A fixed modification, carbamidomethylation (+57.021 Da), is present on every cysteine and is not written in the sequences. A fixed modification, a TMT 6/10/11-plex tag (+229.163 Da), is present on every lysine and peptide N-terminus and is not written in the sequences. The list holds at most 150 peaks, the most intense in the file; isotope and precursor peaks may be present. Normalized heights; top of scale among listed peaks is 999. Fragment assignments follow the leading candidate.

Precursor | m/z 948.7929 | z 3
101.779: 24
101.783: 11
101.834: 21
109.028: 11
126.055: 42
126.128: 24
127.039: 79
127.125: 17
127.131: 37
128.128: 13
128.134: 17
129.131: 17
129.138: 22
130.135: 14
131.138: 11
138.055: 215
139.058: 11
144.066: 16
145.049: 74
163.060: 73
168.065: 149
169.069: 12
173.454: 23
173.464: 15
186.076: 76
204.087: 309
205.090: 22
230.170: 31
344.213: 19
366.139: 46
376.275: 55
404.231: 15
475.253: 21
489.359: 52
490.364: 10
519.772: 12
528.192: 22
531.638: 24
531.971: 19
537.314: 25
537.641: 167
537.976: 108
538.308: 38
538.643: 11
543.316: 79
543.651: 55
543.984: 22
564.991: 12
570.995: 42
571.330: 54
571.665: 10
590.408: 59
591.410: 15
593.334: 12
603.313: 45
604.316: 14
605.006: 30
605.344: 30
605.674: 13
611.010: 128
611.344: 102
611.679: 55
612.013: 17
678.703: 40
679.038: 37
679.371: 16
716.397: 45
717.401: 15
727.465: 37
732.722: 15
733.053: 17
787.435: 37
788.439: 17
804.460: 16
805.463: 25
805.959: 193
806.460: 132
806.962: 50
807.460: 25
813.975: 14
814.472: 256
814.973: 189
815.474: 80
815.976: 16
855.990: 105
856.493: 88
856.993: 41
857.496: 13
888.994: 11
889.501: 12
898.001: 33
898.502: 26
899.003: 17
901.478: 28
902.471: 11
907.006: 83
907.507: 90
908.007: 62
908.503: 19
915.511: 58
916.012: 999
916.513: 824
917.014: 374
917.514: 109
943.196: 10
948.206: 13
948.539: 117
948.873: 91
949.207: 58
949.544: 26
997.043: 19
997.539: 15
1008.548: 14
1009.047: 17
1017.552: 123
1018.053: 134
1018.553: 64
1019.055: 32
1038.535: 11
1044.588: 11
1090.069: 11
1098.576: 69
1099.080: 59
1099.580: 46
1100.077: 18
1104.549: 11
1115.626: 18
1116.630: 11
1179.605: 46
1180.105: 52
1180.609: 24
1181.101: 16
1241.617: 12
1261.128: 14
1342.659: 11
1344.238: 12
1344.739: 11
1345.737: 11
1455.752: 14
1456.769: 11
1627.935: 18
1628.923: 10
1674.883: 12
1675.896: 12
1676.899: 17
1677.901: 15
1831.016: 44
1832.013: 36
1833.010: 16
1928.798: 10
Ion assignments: 376.28 y1, 489.36 y2, 590.41 y3, 727.47 y4, 344.21 b1, 475.25 b2, 603.31 b3, 716.40 b4, 787.44 b5, 901.48 b6, 1038.54 b7, 519.77 b7++, 138.06 HexNAc fragment oxonium, 144.07 HexNAc fragment oxonium, 168.07 HexNAc-2H2O oxonium, 186.08 HexNAc-H2O oxonium, 204.09 HexNAc oxonium, 366.14 HexHexNAc oxonium, 528.19 Hex2HexNAc oxonium, 543.32 Y0+++, 611.01 Y1+++, 678.70 Y2+++, 732.72 Y3+++, 814.47 Y0++, 916.01 Y1++, 1017.55 Y2++, 1098.58 Y3++, 1179.61 Y4++, 1627.94 Y0, 1831.02 Y1, 230.17 whole tag, 126.13 tag reporter, 127.13 tag reporter, 127.13 tag reporter, 128.13 tag reporter, 128.13 tag reporter, 129.13 tag reporter, 129.14 tag reporter, 130.14 tag reporter, 131.14 tag reporter, 139.06 HexNAc fragment oxonium isotope, 169.07 HexNAc-2H2O oxonium isotope, 205.09 HexNAc oxonium isotope, 490.36 y2 isotope, 543.65 Y0+++ isotope, 543.98 Y0+++ 2nd isotope, 591.41 y3 isotope, 604.32 b3 isotope, 611.34 Y1+++ isotope, 611.68 Y1+++ 2nd isotope, 612.01 Y1+++ 3rd isotope, 679.04 Y2+++ isotope, 679.37 Y2+++ 2nd isotope, 717.40 b4 isotope, 733.05 Y3+++ isotope, 788.44 b5 isotope, 814.97 Y0++ isotope, 815.47 Y0++ 2nd isotope, 815.98 Y0++ 3rd isotope, 916.51 Y1++ isotope, 917.01 Y1++ 2nd isotope, 917.51 Y1++ 3rd isotope, 1018.05 Y2++ isotope, 1018.55 Y2++ 2nd isotope, 1019.06 Y2++ 3rd isotope, 1099.08 Y3++ isotope, 1099.58 Y3++ 2nd isotope, 1100.08 Y3++ 3rd isotope, 1180.11 Y4++ isotope, 1180.61 Y4++ 2nd isotope, 1181.10 Y4++ 3rd isotope, 1832.01 Y1 isotope, 1833.01 Y1 2nd isotope
Best match: NMQIAN[Glycan:HexNAc2Hex5]HTLK
ID confidence: fairly confident
Could also be: none
Modifications: an N-glycan of composition HexNAc2Hex5 on N6; Molecular formula: C111[13C]8H200N20[15N]2O54S; Mass error: +2.1 ppm; Intensity explained: 68%; Bonds covered: 9 of 9; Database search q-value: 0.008; Neutral mass: 2843.357 Da; Order taken from the database: none

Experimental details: The sample was sourced from Homo sapiens. Recorded for this sample: material: sperm from semen; clinical group: normal. Proteolysis was carried out with trypsin. MS2 spectra: HCD, acquired on Orbitrap Fusion.